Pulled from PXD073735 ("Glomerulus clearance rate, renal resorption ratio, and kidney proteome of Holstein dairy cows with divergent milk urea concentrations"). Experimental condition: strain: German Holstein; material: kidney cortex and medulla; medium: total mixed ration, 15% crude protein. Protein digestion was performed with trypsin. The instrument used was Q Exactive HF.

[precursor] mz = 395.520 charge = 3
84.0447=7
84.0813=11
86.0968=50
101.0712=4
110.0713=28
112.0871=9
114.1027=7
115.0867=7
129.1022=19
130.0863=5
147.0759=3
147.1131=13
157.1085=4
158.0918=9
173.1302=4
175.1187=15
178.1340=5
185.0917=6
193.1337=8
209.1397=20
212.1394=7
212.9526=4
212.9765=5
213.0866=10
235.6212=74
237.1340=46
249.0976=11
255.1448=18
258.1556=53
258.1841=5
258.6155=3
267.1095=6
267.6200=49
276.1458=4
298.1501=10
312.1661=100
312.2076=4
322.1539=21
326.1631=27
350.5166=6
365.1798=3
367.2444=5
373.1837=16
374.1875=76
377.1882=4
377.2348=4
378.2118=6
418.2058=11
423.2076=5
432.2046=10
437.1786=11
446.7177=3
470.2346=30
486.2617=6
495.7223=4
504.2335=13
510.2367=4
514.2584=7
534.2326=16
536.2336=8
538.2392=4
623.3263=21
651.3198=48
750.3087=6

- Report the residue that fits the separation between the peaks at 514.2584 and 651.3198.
  Delta = 137.0614; match: histidine (H) (residue mass 137.0589).

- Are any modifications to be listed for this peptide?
  Yes: oxidation on M8.

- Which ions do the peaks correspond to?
  175.1187 -> y_1 +R, 322.1539 -> y_2 +M[+15.9949], 437.1786 -> y_3 +D, 534.2326 -> y_4 +P, 267.6200 -> y_4²⁺, 536.2336 -> y_8²⁺, 514.2584 -> b_4, 651.3198 -> b_5 +H, 326.1631 -> b_5²⁺, 432.2046 -> b_7²⁺ +PD, 157.1085 -> y_1-H2O, 158.0918 -> y_1-NH3, 258.1556 -> y_2-CH4SO, 373.1837 -> y_3-CH4SO, 470.2346 -> y_4-CH4SO, 235.6212 -> y_4-CH4SO²⁺, 258.6155 -> y_4-H2O²⁺, 504.2335 -> y_8-CH4SO²⁺, 623.3263 -> a_5, 374.1875 -> precursor-CH4SO³⁺, 423.2076 -> int. REH, 538.2392 -> int. DREH, 84.0447 -> imm(E-H2O), 86.0968 -> imm(L/I), 110.0713 -> imm(H), 112.0871 -> imm(R-NH3)

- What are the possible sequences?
  * IDREHPDM[+15.9949]R (almost certain, 99%)

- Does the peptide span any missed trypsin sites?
  1 missed, following R3.